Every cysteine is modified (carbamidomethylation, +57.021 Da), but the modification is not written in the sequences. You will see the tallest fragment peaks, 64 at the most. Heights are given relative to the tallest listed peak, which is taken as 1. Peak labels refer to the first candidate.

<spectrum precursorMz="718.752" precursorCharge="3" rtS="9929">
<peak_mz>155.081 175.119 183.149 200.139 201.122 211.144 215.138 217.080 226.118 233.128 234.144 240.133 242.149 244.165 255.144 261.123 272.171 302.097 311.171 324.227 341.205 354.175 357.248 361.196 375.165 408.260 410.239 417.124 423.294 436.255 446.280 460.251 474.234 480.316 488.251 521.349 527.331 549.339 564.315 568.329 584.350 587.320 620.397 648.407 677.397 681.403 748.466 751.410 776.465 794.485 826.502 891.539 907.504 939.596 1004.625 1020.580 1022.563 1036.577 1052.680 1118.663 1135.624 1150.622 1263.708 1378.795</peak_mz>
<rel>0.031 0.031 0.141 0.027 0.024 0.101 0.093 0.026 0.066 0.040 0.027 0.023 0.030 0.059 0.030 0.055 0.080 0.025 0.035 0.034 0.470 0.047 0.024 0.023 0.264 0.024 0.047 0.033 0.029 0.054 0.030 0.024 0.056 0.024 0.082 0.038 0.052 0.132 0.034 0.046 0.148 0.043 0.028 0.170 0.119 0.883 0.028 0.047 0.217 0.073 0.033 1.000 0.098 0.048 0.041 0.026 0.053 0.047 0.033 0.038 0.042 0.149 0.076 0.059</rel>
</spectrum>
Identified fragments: 155.08 (internal-GP), 175.12 (y1+), 183.15 (internal-PL-CO), 211.14 (internal-PL), 226.12 (b3+), 233.13 (internal-PY-CO), 240.13 (internal-APA), 255.14 (y2-NH3+), 261.12 (internal-PY), 272.17 (y2+), 311.17 (internal-PGGV), 324.23 (internal-PLI), 341.21 (y7++), 354.18 (b5+), 375.17 (internal-PYN), 410.24 (internal-PGGVV), 423.29 (internal-PLIV), 436.26 (internal-PAGPL), 474.23 (internal-VPYN), 488.25 (internal-PYNL), 527.33 (y5+), 549.34 (internal-PAGPLI), 564.32 (b7+), 584.35 (y6+), 677.40 (b8+), 681.40 (y7+), 748.47 (a9+), 776.47 (b9+), 794.49 (y8+), 891.54 (y9+), 1004.63 (y10+), 1036.58 (b11+), 1118.66 (y11+), 1150.62 (b12+), 1263.71 (b13+)
Putative IDs:
#1 GAPAGPLIVPYNLPLPGGVVPR	99%
Modifications: none | Molecular formula: C102H164N26O25 | Calculated monoisotopic mass: 2153.2361 Da | Matched intensity: 79% | Backbone bonds with an ion: 14 of 21 | Protein match: Galectin-3 (LGALS3, P17931) | Protein positions: 108-129 | Taxon: Homo sapiens

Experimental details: This one is from Homo sapiens. Sample conditions: material: colon mucosal biopsy (sigmoid colon); clinical group: healthy; treatment: RNAlater; time: 0 min before stabilization; method: label-free nanoLC-MS/MS, Q Exactive Plus, positive HCD. Peptide fragmentation: HCD.